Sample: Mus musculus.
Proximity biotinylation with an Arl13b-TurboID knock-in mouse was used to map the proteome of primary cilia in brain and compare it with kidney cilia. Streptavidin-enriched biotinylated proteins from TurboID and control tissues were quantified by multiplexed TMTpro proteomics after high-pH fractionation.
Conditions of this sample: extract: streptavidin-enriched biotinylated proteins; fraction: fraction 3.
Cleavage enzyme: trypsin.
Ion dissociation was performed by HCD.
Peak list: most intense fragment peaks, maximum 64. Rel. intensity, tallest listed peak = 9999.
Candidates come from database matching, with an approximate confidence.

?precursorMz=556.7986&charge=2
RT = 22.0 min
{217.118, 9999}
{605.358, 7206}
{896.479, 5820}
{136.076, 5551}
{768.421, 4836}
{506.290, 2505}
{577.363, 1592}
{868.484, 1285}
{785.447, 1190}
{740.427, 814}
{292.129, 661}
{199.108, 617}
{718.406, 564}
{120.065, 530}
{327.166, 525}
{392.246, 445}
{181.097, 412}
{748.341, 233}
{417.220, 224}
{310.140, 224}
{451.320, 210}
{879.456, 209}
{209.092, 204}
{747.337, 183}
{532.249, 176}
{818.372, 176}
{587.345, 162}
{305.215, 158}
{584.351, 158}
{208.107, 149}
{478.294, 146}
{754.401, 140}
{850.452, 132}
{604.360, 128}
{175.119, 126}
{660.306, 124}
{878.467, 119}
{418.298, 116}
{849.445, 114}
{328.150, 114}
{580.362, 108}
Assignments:
- y1, 120.065
- Imm-Y, 136.076
- y2-H2O, 199.108
- y2, 217.118
- internal YQ, 292.129
- intact tag, 305.215
- y3-H2O, 327.166
- y3-NH3, 328.150
- b1, 392.246
- a2, 478.294
- b2, 506.290
- a3, 577.363
- b3-H2O, 587.345
- b3, 605.358
- a4, 740.427
- b4, 768.421
- a5, 868.484
- b5-H2O, 878.467
- b5-NH3, 879.456
- b5, 896.479
Likeliest peptide: (tmtpro)-SNVYQPT (prob. 99%)
Modified residues: a TMTpro tag on the N-terminus
Molecular formula: C43[13C]7H78N10[15N]2O16
Bonds covered: 6 of 6
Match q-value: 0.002
From protein: G-protein coupled receptor family C group 5 member B (Gprc5b, Q923Z0)
Protein positions: 380-386
Taxon: Mus musculus
Order not fixed by the main ion series: none